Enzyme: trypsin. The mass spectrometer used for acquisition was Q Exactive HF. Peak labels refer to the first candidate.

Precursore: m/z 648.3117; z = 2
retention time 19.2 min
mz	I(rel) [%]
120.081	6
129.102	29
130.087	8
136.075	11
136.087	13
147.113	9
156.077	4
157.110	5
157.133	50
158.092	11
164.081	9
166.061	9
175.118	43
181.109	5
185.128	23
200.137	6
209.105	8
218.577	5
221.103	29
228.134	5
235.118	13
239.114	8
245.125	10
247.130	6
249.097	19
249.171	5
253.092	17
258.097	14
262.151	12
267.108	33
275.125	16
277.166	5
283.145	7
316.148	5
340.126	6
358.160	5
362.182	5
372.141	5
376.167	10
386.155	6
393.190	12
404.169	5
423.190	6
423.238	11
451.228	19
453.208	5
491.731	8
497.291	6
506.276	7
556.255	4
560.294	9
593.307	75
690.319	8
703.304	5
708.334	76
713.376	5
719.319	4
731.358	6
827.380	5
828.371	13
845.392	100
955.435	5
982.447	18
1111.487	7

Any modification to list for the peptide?
No.

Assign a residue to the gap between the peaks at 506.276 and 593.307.
The step is 87.031; serine (S) has residue mass 87.032 and matches it.

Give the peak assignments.
y1	175.118
y2	262.151
y3	393.190
y4	506.276
y5	593.307
y6	708.334
y7	845.392
y8	982.447
y8^2+	491.731
y9	1111.487
y9^2+	556.255
b2	185.128
b4	451.228
b6	703.304
y1-17	158.092
y2-17	245.125
y3-17	376.167
y6-18	690.319
y7-18	827.380
y7-17	828.371
a2	157.133
a4	423.238
int. EH-28	239.114
int. HH-28	247.130
int. EH-18	249.097
int. HD	253.092
int. EH	267.108
int. HH	275.125
int. DSI	316.148
int. HDS	340.126
int. EHH-18	386.155
int. EHH	404.169
int. HDSI	453.208

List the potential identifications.
ALEHHDSIMSR (very high)

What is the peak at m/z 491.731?
The peak at m/z 491.731 comes from y8^2+, that is, the last 8 residues (HHDSIMSR), charge 2+.

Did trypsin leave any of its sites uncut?
Zero missed sites.

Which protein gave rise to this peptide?
Pseudouridine synthase (rluA, A0AAJ0YAM9, Proteus mirabilis), residues 38 to 48; number of other genes with the same peptide: 1.